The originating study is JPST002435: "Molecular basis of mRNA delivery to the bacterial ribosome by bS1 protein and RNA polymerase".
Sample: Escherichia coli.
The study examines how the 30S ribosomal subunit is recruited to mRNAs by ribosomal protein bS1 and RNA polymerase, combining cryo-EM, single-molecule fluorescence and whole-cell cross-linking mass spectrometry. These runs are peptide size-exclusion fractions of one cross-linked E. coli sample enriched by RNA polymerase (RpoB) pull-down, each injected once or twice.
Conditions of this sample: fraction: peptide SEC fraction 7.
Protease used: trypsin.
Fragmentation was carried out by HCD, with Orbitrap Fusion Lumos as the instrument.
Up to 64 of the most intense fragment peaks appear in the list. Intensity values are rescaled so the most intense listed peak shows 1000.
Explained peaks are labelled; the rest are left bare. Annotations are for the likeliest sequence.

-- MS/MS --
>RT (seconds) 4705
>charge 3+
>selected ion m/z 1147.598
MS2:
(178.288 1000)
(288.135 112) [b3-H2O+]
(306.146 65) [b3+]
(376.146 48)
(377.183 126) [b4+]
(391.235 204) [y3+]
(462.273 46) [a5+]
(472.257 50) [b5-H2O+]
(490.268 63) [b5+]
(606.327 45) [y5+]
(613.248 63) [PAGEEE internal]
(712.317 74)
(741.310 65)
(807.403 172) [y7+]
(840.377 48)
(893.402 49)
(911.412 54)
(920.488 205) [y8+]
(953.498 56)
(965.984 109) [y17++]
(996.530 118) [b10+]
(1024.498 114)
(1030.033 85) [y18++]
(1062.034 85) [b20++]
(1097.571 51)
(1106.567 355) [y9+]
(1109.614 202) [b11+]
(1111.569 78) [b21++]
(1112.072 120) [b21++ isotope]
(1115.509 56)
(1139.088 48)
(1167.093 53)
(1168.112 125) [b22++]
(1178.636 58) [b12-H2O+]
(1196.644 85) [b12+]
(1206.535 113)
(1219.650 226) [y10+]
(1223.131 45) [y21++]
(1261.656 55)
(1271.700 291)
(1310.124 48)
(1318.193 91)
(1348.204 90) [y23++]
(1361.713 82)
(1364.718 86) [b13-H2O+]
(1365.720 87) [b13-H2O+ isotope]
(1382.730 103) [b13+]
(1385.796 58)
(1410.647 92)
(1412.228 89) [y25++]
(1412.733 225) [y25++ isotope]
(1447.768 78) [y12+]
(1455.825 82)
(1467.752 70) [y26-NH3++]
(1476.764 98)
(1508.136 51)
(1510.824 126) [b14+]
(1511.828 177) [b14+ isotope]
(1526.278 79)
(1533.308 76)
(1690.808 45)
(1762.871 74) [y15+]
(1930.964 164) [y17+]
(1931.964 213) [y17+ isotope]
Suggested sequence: ASFALQGAHLLSWKPAGEEEVLWLSNNTPFK
Assignment confidence: 99%
Modified residues: none | Theoretical neutral mass: 3439.7565 Da | Explained intensity: 60% | Bond coverage: 19 of 30 | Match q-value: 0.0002 | From protein: Putative glucose-6-phosphate 1-epimerase (yeaD, P39173) | Location: 38-68 | Taxon: Escherichia coli | Residues whose order the peaks leave open: A1-F3, G7-A8, H9-L10, P15-A16, G17-E19, S25-N26, N27-T28, P29-K31